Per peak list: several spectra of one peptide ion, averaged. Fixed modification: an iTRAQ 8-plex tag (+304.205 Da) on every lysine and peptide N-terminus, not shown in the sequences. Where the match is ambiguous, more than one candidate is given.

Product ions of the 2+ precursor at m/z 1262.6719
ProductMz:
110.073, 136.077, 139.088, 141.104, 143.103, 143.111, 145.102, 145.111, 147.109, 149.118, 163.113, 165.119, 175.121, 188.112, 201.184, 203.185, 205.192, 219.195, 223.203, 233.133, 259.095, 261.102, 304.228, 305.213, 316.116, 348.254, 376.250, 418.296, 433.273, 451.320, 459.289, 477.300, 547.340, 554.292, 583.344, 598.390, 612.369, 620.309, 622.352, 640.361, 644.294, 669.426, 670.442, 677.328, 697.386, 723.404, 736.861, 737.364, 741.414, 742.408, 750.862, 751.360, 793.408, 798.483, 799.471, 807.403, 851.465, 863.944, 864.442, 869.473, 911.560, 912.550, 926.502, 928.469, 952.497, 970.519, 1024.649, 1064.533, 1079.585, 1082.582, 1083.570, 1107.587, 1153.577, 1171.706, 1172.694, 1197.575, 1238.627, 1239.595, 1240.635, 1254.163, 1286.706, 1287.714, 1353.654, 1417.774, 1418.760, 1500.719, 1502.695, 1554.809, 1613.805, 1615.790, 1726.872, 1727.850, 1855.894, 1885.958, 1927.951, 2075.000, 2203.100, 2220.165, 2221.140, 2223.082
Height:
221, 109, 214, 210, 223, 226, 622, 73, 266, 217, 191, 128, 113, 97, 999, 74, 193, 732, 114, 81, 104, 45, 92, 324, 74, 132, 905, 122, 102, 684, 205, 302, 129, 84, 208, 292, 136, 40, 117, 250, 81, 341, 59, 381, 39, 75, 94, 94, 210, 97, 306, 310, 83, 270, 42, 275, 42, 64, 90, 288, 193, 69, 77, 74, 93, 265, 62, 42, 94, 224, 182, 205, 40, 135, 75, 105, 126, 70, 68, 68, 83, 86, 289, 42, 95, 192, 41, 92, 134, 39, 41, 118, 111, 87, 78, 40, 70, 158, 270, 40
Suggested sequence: ATYTQTHMDFIIEAFK
P(correct): 99%
Mods: only the fixed ones
Elemental formula: C102[13C]14H178N26[15N]2O32S
Calculated mass: 2523.3293 Da
Explained intensity: 50%
Cleavages seen: 15 of 15
Protein's organism: Escherichia coli
Order taken from the database: none
Marked peaks:
mz,ion
451.32,y1
598.39,y2
669.43,y3
798.48,y4
911.56,y5
1024.65,y6
1171.71,y7
1417.77,y9
376.25,b1
477.30,b2
640.36,b3
741.41,b4
869.47,b5
970.52,b6
1107.59,b7
1238.63,b8
1353.65,b9
677.33,b9 2+
1500.72,b10
750.86,b10 2+
1613.81,b11
807.40,b11 2+
1726.87,b12
863.94,b12 2+
928.47,b13 2+
459.29,b2-H2O
622.35,b3-H2O
723.40,b4-H2O
851.47,b5-H2O
952.50,b6-H2O
348.25,a1
612.37,a3
1079.59,a7
1254.16,precursor-NH3 2+
110.07,imm. H
136.08,imm. Y
305.21,tag ion
742.41,b4 isotope
751.36,b10 2+ isotope
864.44,b12 2+ isotope
912.55,y5 isotope
1172.69,y7 isotope

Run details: Origin (species): Escherichia coli. Fragmentation technique: HCD.